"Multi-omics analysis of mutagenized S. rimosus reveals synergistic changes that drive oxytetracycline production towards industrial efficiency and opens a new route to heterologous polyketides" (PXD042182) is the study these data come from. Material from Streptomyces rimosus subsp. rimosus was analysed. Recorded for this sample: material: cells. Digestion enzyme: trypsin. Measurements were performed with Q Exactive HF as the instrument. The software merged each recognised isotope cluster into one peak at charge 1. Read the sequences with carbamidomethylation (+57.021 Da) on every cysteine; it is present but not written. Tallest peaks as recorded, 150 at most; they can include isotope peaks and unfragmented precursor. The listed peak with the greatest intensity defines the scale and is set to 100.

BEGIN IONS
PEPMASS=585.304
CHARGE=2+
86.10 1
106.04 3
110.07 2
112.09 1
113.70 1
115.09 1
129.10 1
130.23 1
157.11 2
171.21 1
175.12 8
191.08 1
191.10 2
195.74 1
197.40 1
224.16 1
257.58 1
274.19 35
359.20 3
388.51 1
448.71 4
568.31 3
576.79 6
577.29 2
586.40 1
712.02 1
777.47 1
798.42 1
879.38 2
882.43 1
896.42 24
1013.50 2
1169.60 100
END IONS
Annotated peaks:
86.10  L/I immonium
110.07  H immonium
112.09  R-NH3 immonium
157.11  y1-H2O
175.12  y1
274.19  y2
448.71  b8(2+)
576.79  parent-NH3(2+)
896.42  b8
1013.50  y9
1169.60  parent
Call: RLTESGHDVR
Estimated probability: 90%
Next best: none found
Modifications: none; Calculated monoisotopic mass: 1168.5949 Da; Matched intensity: 87%; Cleavages seen: 3 of 9; Neutral mass: 1168.593 Da; Order not fixed by the main ion series: L2-D8